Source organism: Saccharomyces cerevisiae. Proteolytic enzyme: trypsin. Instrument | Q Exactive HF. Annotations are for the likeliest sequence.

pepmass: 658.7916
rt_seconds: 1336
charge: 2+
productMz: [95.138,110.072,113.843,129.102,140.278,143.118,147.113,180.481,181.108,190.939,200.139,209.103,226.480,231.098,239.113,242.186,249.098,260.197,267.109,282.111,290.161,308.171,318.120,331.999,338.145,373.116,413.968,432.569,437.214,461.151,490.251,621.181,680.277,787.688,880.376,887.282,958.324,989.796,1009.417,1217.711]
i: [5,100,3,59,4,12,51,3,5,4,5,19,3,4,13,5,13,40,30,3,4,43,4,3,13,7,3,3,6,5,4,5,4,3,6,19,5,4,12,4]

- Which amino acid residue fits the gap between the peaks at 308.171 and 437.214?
  Gap: 129.043 | Match: glutamate (E) | Residue mass: 129.043

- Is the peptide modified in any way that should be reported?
  Yes. To be listed: carbamidomethylation on C5.

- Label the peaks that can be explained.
  147.11: y1; 260.20: y2; 490.25: y4; 880.38: y7; 1009.42: y8; 308.17: b3; 437.21: b4; 129.10: y1-H2O; 242.19: y2-H2O; 290.16: b3-H2O; 680.28: b6-H2O; 143.12: a2; 181.11: internal AH-CO; 209.10: internal AH; 231.10: internal TE; 239.11: internal HE-CO; 249.10: internal HE-H2O; 267.11: internal HE; 338.15: internal AHE; 461.15: internal TEDD; 110.07: H immonium

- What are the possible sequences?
  VAHEC[+57.0215]TEDDLK, 99%